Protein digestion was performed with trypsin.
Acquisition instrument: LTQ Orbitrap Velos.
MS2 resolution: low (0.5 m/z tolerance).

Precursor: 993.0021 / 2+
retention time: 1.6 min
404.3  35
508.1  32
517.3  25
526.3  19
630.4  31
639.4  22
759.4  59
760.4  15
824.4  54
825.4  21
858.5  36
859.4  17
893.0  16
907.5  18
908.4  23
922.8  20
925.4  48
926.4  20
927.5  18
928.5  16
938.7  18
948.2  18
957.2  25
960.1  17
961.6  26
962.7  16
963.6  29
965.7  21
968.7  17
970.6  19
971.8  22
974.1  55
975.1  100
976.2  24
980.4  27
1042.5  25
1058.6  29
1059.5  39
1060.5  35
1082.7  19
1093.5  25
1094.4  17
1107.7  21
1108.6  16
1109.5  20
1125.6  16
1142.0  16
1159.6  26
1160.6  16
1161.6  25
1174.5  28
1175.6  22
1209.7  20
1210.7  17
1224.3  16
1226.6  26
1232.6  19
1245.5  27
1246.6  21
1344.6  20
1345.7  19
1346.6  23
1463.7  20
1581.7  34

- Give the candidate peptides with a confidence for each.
  (-17.03)-QQQSALNSTWVELLQTR, 99%

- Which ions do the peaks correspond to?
  - 759.4: y6
- 858.5: y7
- 404.3: y3
- 1581.7: b14
- 508.1: b5-H2O
- 630.4: y5
- 1226.6: b11
- 517.3: y4
- 1346.6: y11
- 639.4: b6
- 1109.5: b10-H2O
- 526.3: b5
- 1232.6: y10
- 859.4: y7 M+1
- 760.4: y6 M+1

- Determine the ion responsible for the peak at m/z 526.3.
  m/z 526.3 corresponds to b5, i.e. the first 5 residues (QQQSA), charge 1+.

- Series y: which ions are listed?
  y3, y4, y5, y6, y7, y10 and y11.

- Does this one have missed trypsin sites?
  Zero.

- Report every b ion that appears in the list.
  b5, b6, b11 and b14.